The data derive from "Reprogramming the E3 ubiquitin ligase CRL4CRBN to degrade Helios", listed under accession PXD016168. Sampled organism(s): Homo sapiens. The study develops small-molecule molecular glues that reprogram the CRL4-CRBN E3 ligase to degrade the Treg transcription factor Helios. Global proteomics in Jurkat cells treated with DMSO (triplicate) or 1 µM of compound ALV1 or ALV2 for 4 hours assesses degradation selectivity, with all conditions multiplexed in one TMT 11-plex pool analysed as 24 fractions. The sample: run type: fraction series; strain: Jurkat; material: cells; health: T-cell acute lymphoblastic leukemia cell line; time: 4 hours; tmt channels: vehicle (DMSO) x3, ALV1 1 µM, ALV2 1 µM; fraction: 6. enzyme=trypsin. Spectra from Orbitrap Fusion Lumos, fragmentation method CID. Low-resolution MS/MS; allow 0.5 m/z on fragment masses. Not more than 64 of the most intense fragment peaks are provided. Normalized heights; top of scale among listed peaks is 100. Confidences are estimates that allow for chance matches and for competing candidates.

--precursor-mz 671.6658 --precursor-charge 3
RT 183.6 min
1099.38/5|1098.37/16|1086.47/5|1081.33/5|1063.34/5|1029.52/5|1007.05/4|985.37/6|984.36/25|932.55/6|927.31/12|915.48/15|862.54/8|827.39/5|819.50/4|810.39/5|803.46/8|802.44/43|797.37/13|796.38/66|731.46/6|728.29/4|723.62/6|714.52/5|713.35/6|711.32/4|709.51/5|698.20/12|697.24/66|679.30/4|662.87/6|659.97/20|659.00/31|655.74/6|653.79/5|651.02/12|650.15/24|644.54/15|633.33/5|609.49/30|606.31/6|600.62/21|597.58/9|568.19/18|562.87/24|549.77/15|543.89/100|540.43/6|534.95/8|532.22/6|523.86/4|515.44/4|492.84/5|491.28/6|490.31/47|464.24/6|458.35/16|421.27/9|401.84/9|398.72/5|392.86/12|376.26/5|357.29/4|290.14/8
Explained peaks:
ion	m/z
y2 +DR	290.14
y3 +M	421.27
y4 +M[+15.9949]	568.19
y5 +E	697.24
y6 +V	796.38
y6^2+	398.72
y7 +M	927.31
y7^2+	464.24
y8 +G	984.36
y8^2+	492.84
y9 +N	1098.37
y9^2+	549.77
y10^2+ +L	606.31
b2 +[+229.1629]-FI	490.31
b5 +PGS	731.46
b6 +A	802.44
b6^2+	401.84
b7 +L	915.48
b7^2+	458.35
b8 +N	1029.52
b8^2+	515.44
b9^2+ +G	543.89
b10^2+ +M	609.49
b11^2+ +V	659.00
b14^2+ +EM[+15.9949]M	862.54
y5-H2O	679.30
y9-NH3	1081.33
b5-H2O	713.35
b2 isotope	491.28
y5 isotope	698.20
y6 isotope	797.37
b6 isotope	803.46
y8 isotope	985.37
y9 isotope	1099.38
Peptide: [+229.1629]-FIPGSALNGMVEM[+15.9949]MDR
Probability: 80%
Lower-ranked matches: [+229.1629]-FIPGSALNGMVEMM[+15.9949]DR (confidence 15%)
Organism: Homo sapiens | Measured neutral mass: 2011.976 Da